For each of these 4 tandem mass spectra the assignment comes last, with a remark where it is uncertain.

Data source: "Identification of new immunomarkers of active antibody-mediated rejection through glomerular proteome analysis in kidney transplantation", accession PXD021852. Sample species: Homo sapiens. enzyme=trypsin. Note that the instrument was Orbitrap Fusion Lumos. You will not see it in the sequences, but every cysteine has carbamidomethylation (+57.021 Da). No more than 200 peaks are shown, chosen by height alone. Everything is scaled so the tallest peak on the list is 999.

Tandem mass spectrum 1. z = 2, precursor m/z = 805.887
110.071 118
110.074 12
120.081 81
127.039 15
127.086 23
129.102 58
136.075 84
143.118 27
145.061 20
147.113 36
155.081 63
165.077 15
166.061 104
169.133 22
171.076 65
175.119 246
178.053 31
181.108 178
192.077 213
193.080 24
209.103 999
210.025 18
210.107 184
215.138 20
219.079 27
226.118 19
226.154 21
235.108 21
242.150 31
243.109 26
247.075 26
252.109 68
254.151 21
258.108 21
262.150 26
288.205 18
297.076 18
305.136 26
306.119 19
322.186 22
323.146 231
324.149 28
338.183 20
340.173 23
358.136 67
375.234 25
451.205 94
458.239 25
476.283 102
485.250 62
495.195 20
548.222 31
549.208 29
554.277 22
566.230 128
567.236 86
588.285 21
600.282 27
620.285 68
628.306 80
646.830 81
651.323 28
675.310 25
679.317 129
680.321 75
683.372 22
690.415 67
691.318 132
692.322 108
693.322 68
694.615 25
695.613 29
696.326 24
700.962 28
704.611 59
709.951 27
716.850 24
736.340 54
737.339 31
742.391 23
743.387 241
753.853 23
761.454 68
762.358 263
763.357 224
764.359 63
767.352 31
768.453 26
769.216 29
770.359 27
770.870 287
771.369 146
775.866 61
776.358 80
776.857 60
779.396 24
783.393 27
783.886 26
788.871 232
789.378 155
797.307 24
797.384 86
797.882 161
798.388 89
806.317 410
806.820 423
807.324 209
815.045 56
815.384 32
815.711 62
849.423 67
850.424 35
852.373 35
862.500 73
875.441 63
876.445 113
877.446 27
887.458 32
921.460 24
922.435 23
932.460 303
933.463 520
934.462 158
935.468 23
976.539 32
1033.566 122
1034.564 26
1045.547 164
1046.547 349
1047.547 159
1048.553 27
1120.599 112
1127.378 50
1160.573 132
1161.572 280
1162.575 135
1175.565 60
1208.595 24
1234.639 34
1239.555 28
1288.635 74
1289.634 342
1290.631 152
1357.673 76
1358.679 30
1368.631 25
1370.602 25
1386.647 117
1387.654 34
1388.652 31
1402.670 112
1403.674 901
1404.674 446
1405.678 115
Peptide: AHNQDLGLAGS(+27.99)CLAR, strong, 85%
Peak assignments: y1 at 175.12; y6 at 691.32; y7 at 762.36; y8 at 875.44; y9 at 932.46; y10 at 1045.55; y11 at 1160.57; y12 at 1288.64; y13 at 1402.67; b2 at 209.10; b3 at 323.15; b4 at 451.21; b5 at 566.23; b6 at 679.32; b7 at 736.34; b8 at 849.42; b3-H2O at 305.14; b3-NH3 at 306.12; b5-H2O at 548.22; b5-NH3 at 549.21; a2 at 181.11; a6 at 651.32; precursor-NH3++ at 797.38; internal-GLA at 242.15; internal-NQD at 358.14; internal-HNQD at 495.20; H immonium at 110.07; b2 isotope at 210.11; b3 isotope at 324.15; b5 isotope at 567.24; b6 isotope at 680.32; y6 isotope at 692.32; y6 2nd isotope at 693.32; b7 isotope at 737.34; y7 isotope at 763.36; y7 2nd isotope at 764.36; precursor-NH3++ isotope at 797.88; precursor-NH3++ 2nd isotope at 798.39; b8 isotope at 850.42

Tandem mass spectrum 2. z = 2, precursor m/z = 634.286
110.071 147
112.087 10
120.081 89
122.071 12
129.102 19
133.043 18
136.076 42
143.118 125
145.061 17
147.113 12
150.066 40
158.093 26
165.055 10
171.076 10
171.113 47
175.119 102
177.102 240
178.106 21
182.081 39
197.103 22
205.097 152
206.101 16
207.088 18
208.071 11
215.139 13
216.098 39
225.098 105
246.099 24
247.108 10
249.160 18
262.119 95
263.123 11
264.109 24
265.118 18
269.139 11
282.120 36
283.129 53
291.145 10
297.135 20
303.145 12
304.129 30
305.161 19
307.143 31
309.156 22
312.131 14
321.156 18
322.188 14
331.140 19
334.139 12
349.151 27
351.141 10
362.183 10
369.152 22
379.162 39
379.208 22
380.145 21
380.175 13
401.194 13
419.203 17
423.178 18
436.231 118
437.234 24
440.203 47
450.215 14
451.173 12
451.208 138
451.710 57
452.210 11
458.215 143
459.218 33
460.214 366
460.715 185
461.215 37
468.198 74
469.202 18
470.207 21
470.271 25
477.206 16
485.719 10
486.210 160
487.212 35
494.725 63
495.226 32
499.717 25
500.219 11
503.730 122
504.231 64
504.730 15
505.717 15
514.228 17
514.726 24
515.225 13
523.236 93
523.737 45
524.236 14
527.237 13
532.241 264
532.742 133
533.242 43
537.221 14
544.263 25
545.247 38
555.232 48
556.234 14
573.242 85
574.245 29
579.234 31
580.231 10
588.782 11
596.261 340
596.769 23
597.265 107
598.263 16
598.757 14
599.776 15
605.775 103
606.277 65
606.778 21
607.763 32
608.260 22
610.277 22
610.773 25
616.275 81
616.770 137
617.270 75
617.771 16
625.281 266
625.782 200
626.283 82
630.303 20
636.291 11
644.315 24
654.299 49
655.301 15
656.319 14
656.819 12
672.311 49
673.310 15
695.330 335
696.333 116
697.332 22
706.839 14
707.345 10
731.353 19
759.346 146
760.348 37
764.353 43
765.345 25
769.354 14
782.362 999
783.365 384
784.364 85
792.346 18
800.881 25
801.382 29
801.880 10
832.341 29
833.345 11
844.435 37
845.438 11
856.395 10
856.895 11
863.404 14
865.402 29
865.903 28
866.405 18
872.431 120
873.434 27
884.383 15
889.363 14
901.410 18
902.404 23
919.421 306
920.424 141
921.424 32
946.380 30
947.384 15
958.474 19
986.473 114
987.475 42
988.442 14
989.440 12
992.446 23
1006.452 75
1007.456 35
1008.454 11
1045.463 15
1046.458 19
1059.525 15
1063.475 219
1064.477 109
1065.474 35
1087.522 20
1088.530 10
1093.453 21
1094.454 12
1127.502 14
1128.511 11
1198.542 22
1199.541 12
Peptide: GFGSHSVCGGFR, very strong, 99%
Peak assignments: y1 at 175.12; y2 at 322.19; y3 at 379.21; y4 at 436.23; y5 at 596.26; y6 at 695.33; y7 at 782.36; y8 at 919.42; y8++ at 460.21; y9 at 1006.45; y9++ at 503.73; y10 at 1063.48; y10++ at 532.24; y11++ at 605.78; b2 at 205.10; b3 at 262.12; b4 at 349.15; b5 at 486.21; b6 at 573.24; b7 at 672.31; b8 at 832.34; b9 at 889.36; b10 at 946.38; b11 at 1093.45; y1-NH3 at 158.09; y2-NH3 at 305.16; y3-NH3 at 362.18; y4-NH3 at 419.20; y5-NH3 at 579.23; y7-H2O at 764.35; y8-H2O at 901.41; y8-H2O++ at 451.21; y9-H2O at 988.44; y9-H2O++ at 494.73; y10-H2O at 1045.46; y10-NH3 at 1046.46; y10-H2O++ at 523.24; b4-H2O at 331.14; b5-H2O at 468.20; b6-H2O at 555.23; b7-H2O at 654.30; a2 at 177.10; a4 at 321.16; a5 at 458.22; a6 at 545.25; a7 at 644.32; precursor-H2O++ at 625.28; internal-GS at 145.06; internal-SH-CO at 197.10; internal-SH-H2O at 207.09; internal-SH at 225.10; internal-GSH-H2O at 264.11; internal-GSH at 282.12; internal-SHS at 312.13; internal-GSHS at 369.15; H immonium at 110.07; R-NH3 immonium at 112.09; F immonium at 120.08; C(cam) immonium at 133.04; a2 isotope at 178.11; b2 isotope at 206.10; b3 isotope at 263.12; y4 isotope at 437.23; y8-H2O++ isotope at 451.71; y8-H2O++ 2nd isotope at 452.21; a5 isotope at 459.22; y8++ isotope at 460.72; y8++ 2nd isotope at 461.22; b5-H2O isotope at 469.20; b5 isotope at 487.21; y9-H2O++ isotope at 495.23; y9++ isotope at 504.23; y9++ 2nd isotope at 504.73; y10-H2O++ isotope at 523.74; y10-H2O++ 2nd isotope at 524.24; y10++ isotope at 532.74; y10++ 2nd isotope at 533.24; b6-H2O isotope at 556.23; b6 isotope at 574.25; y5 isotope at 597.27; y5 2nd isotope at 598.26; y11++ isotope at 606.28; y11++ 2nd isotope at 606.78; precursor-H2O++ isotope at 625.78; precursor-H2O++ 2nd isotope at 626.28; b7-H2O isotope at 655.30; b7 isotope at 673.31; y6 isotope at 696.33; y6 2nd isotope at 697.33; y7 isotope at 783.37; y7 2nd isotope at 784.36; b8 isotope at 833.35; y8 isotope at 920.42; y8 2nd isotope at 921.42; b10 isotope at 947.38; y9-H2O isotope at 989.44; y9 isotope at 1007.46; y9 2nd isotope at 1008.45; y10 isotope at 1064.48; y10 2nd isotope at 1065.47; b11 isotope at 1094.45

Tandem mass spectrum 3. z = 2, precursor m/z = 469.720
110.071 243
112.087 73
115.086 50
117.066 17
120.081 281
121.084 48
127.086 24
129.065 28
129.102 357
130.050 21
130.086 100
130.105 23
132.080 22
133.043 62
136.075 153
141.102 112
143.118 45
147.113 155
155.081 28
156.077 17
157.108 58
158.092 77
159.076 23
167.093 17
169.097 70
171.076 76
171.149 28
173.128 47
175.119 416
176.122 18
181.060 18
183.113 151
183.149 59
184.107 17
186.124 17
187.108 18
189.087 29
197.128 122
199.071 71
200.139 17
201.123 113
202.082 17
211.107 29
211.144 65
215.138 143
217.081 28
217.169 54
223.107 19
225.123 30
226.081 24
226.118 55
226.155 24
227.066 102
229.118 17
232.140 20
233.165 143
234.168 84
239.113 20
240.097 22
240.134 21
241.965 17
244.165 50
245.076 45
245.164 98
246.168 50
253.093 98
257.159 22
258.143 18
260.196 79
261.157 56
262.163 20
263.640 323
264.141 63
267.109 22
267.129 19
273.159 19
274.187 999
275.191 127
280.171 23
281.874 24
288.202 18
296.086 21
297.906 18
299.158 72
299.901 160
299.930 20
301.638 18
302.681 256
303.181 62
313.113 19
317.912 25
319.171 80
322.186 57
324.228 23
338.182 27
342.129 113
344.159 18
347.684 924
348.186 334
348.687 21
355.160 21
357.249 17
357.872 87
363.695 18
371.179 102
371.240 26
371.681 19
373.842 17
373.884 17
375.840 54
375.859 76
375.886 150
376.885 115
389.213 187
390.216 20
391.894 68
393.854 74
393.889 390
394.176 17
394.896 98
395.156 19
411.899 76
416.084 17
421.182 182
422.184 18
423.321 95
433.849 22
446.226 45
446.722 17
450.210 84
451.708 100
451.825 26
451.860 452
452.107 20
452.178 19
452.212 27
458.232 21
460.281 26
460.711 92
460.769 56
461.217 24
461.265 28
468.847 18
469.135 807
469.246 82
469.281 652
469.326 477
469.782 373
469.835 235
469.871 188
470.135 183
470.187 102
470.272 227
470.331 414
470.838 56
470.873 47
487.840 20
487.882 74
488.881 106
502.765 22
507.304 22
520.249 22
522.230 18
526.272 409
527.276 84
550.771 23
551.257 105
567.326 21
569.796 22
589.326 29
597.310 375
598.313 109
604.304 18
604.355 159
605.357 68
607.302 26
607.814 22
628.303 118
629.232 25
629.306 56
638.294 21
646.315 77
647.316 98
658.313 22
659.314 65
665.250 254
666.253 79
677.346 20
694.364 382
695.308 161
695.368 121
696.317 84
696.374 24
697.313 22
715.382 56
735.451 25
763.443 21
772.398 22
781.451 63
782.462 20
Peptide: (+27.99)-TDPAHDVR, moderate, 70% / T(+27.99)DPAHDVR, very weak, 15%
Peak assignments, assuming the first: y1 at 175.12; y2 at 274.19; y3 at 389.21; y4 at 526.27; y4++ at 263.64; y5 at 597.31; y5++ at 299.16; y6 at 694.36; y6++ at 347.68; b1 at 130.05; b2 at 245.08; b3 at 342.13; b6 at 665.25; y1-H2O at 157.11; y1-NH3 at 158.09; y2-NH3 at 257.16; b2-H2O at 227.07; b4-H2O at 395.16; a2 at 217.08; precursor-H2O++ at 460.71; internal-PA-CO at 141.10; internal-PA at 169.10; internal-HD at 253.09; internal-DPAH at 421.18; internal-PAHDV at 520.25; H immonium at 110.07; R-NH3 immonium at 112.09; y1 isotope at 176.12; y4++ isotope at 264.14; y2 isotope at 275.19; y6++ isotope at 348.19; y6++ 2nd isotope at 348.69; y3 isotope at 390.22; internal-DPAH isotope at 422.18; precursor-H2O++ isotope at 461.22; y4 isotope at 527.28; y5 isotope at 598.31; b6 isotope at 666.25; y6 isotope at 695.37; y6 2nd isotope at 696.37

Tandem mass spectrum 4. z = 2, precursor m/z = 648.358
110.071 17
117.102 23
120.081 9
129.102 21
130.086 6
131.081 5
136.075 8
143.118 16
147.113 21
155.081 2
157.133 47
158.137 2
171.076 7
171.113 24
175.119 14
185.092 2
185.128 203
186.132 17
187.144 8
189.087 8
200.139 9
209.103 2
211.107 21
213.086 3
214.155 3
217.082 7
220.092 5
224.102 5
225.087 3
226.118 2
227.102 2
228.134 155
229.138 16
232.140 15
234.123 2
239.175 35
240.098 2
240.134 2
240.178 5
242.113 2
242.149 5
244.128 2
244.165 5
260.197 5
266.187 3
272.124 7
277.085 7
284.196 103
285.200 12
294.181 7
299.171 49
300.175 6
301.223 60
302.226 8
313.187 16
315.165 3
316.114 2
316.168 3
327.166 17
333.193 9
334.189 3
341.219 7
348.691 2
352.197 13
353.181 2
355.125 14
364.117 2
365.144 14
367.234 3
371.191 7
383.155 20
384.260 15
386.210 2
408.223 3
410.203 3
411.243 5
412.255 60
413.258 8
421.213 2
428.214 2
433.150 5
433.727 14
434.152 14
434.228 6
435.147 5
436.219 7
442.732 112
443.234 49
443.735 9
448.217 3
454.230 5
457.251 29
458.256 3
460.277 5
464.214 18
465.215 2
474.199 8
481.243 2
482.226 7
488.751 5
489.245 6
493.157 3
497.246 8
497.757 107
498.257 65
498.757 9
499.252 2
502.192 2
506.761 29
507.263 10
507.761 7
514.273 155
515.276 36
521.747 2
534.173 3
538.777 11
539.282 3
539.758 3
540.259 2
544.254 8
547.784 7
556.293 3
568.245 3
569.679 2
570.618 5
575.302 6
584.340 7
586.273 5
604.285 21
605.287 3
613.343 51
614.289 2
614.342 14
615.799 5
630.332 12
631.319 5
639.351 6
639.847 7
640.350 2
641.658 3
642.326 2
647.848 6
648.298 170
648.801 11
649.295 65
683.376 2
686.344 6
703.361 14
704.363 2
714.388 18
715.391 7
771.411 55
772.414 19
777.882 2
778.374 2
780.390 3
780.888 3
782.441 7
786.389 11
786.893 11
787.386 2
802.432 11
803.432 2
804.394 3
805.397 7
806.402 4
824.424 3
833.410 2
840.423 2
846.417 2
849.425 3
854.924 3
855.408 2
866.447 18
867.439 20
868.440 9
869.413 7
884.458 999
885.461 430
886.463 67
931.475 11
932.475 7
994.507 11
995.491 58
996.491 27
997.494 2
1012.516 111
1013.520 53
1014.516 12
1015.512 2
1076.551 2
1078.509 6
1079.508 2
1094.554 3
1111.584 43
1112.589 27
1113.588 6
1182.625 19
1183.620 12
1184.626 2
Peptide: IAVQP(+15.99)GTVGPQGR, strong, 90%
Peak assignments: y1 at 175.12; y2 at 232.14; y4 at 457.25; y5 at 514.27; y6 at 613.34; y7 at 714.39; y8 at 771.41; y8++ at 386.21; y9 at 884.46; y9++ at 442.73; y10 at 1012.52; y10++ at 506.76; y11 at 1111.58; y11++ at 556.29; y12 at 1182.63; b2 at 185.13; b3 at 284.20; b4 at 412.26; b7 at 683.38; b8 at 782.44; y5-NH3 at 497.25; y7-H2O++ at 348.69; y9-H2O at 866.45; y9-NH3 at 867.44; y9-H2O++ at 433.73; y10-H2O at 994.51; y10-NH3 at 995.49; y10-H2O++ at 497.76; y11-NH3 at 1094.55; y11-NH3++ at 547.78; b3-H2O at 266.19; a2 at 157.13; a4 at 384.26; precursor-H2O++ at 639.35; precursor-NH3++ at 639.85; internal-AV-CO at 143.12; internal-GP at 155.08; internal-P(+15.99)G at 171.08; internal-AV at 171.11; internal-VQ-CO at 200.14; internal-PQ at 226.12; internal-VQ at 228.13; internal-QP(+15.99) at 242.11; internal-P(+15.99)GT at 272.12; internal-AVQ at 299.17; internal-GTVG at 315.17; internal-P(+15.99)GTV at 371.19; internal-P(+15.99)GTVG at 428.21; a2 isotope at 158.14; b2 isotope at 186.13; internal-VQ isotope at 229.14; b3 isotope at 285.20; internal-AVQ isotope at 300.18; b4 isotope at 413.26; y9-H2O++ isotope at 434.23; y9++ isotope at 443.23; y9++ 2nd isotope at 443.74; y4 isotope at 458.26; y10-H2O++ isotope at 498.26; y10-H2O++ 2nd isotope at 498.76; y10++ isotope at 507.26; y10++ 2nd isotope at 507.76; y5 isotope at 515.28; y6 isotope at 614.34; precursor-NH3++ isotope at 640.35; y7 isotope at 715.39; y8 isotope at 772.41; y9-NH3 isotope at 868.44; y9 isotope at 885.46; y9 2nd isotope at 886.46; y10-NH3 isotope at 996.49; y10-NH3 2nd isotope at 997.49; y10 isotope at 1013.52; y10 2nd isotope at 1014.52; y10 3rd isotope at 1015.51; y11 isotope at 1112.59; y11 2nd isotope at 1113.59; y12 isotope at 1183.62; y12 2nd isotope at 1184.63